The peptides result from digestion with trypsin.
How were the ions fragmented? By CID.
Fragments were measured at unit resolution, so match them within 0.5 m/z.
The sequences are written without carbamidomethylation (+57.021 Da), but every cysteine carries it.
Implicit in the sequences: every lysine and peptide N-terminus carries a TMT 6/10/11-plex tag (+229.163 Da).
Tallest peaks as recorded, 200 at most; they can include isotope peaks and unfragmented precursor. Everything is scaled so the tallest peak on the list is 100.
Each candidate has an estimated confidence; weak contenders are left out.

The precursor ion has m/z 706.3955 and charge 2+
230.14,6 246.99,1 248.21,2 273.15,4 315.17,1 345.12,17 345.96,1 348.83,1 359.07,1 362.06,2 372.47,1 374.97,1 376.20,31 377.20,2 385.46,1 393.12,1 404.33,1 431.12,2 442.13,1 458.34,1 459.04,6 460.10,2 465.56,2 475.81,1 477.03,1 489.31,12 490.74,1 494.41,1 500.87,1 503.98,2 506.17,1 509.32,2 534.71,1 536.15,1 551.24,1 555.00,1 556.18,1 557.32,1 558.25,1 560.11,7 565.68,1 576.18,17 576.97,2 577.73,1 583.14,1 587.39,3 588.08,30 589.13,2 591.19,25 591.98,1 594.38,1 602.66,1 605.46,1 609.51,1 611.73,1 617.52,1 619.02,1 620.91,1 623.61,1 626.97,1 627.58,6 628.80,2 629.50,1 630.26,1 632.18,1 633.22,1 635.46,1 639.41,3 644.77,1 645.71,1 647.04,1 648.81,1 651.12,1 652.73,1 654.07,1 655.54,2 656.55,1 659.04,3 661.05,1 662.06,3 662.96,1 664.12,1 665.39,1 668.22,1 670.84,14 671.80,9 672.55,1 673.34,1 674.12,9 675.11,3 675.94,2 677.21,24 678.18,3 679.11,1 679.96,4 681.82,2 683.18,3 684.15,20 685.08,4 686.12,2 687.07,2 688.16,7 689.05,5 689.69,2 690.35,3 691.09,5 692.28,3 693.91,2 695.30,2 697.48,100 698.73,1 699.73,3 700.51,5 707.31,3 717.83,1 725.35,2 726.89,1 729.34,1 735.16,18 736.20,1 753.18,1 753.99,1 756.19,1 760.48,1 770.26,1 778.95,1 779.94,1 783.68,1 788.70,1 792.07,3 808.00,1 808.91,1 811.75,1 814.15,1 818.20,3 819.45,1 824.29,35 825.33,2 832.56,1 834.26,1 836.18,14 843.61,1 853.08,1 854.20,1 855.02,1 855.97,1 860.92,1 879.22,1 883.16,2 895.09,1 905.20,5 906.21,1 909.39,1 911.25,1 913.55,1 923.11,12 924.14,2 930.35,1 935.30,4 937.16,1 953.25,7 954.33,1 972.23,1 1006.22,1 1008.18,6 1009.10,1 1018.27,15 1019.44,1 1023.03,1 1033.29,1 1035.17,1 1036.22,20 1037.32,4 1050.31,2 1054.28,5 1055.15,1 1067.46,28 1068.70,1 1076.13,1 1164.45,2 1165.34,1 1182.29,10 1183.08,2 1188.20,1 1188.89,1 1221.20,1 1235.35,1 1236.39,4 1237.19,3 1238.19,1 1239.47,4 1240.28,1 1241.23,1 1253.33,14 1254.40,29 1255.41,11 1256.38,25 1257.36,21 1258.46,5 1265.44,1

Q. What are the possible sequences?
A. DNEFTSIK [99%]

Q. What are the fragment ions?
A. 376.20 y1, 489.31 y2, 576.18 y3, 677.21 y4, 824.29 y5, 1067.46 y7, 345.12 b1, 459.04 b2, 588.08 b3, 735.16 b4, 836.18 b5, 923.11 b6, 1036.22 b7, 935.30 y6-18, 1050.31 y7-17, 818.20 b5-18, 905.20 b6-18, 1018.27 b7-18, 431.12 a2, 560.11 a3, 697.48 precursor-18(2+), 377.20 y1+i, 460.10 b2+i, 589.13 b3+i, 678.18 y4+i, 736.20 b4+i, 825.33 y5+i, 924.14 b6+i, 1019.44 b7-18+i, 1037.32 b7+i

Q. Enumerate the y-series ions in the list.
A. y1, y2, y3, y4, y5 and y7.